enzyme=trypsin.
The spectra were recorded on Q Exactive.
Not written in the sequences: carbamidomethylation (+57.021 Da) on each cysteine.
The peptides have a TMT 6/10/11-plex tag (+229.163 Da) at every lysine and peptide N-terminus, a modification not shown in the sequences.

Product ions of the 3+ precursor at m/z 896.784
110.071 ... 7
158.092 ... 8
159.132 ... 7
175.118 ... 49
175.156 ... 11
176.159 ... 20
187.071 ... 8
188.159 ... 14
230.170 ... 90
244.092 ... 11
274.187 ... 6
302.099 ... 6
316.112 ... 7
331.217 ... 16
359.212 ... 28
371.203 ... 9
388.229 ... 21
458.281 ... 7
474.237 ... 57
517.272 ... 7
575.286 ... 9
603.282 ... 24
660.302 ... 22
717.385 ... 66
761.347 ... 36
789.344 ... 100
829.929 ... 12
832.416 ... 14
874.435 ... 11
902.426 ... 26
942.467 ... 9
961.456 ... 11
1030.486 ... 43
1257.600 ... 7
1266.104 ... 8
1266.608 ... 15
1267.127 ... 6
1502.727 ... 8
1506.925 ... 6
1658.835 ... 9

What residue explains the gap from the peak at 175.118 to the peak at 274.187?
The interval measures 99.069 and matches valine (V), residue mass 99.068.

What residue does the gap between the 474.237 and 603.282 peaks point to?
The distance between the peaks is 129.045, which fits the residue mass of glutamate (E), 129.043.

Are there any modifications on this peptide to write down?
No reportable modification.

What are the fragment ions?
789.34 -> b5; 230.17 -> cleaved tag; 717.39 -> y6; 474.24 -> b2; 175.12 -> y1; 1030.49 -> b7; 761.35 -> a5; 359.21 -> b1; 902.43 -> b6; 603.28 -> b3; 660.30 -> b4; 388.23 -> y3; 331.22 -> a1; 832.42 -> y7; 829.93 -> y12^2; 961.46 -> y8; 244.09 -> internal EN; 874.44 -> a6; 942.47 -> internal PENKED; 575.29 -> a3; 371.20 -> y3-NH3; 187.07 -> internal EG; 158.09 -> y1-NH3; 316.11 -> internal EGE; 517.27 -> y4; 302.10 -> internal DEG; 274.19 -> y2

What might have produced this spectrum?
EDEGEIQPENKEDSIENVR
ID confidence: secure

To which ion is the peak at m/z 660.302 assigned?
What appears at m/z 660.302 is b4, namely the first 4 residues (EDEG), charge 1+.